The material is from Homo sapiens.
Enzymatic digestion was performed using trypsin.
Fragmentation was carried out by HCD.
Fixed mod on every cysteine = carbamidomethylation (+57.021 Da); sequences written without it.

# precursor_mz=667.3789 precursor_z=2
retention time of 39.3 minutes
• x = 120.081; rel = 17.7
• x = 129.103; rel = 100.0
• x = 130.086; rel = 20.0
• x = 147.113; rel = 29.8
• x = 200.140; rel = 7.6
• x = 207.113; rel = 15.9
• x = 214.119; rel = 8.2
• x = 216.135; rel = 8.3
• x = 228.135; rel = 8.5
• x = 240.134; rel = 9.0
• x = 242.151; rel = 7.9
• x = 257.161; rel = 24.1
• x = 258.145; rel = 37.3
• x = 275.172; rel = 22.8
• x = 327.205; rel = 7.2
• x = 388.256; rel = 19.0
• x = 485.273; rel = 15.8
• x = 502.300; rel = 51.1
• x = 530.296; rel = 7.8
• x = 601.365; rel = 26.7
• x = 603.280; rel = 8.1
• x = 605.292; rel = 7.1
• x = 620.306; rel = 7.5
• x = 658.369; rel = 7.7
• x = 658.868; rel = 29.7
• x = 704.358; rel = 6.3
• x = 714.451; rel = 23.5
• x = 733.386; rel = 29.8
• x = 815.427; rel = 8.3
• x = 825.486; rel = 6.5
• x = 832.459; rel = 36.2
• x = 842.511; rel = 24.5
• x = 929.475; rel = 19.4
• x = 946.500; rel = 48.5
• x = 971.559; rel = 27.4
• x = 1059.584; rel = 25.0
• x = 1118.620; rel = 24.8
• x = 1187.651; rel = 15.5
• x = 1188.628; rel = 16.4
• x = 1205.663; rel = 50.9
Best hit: KSFEQLVNLQK
Certainty: 99%
Modifications: none
Elemental formula: C60H100N16O18
Backbone bonds with an ion: 10 of 10
From protein: Chromodomain-helicase-DNA-binding protein 1-like (CHD1L, Q86WJ1)
Measured neutral mass: 1332.743 Da
What each peak is: F immonium at 120.081, y1-H2O at 129.103, y1-NH3 at 130.086, y1 at 147.113, NL-CO internal at 200.140, VN internal at 214.119, b2 at 216.135, NL internal at 228.135, QL internal at 242.151, y2-H2O at 257.161, y2-NH3 at 258.145, y2 at 275.172, LVN internal at 327.205, y3 at 388.256, y4-NH3 at 485.273, y4 at 502.300, b9++ at 530.296, y5 at 601.365, b5-NH3 at 603.280, b5 at 620.306, p-H2O++ at 658.369, p-NH3++ at 658.868, y6 at 714.451, b6 at 733.386, b7-NH3 at 815.427, y7-NH3 at 825.486, b7 at 832.459, y7 at 842.511, b8-NH3 at 929.475, b8 at 946.500, y8 at 971.559, b9 at 1059.584, y9 at 1118.620, b10 at 1187.651, y10-NH3 at 1188.628, y10 at 1205.663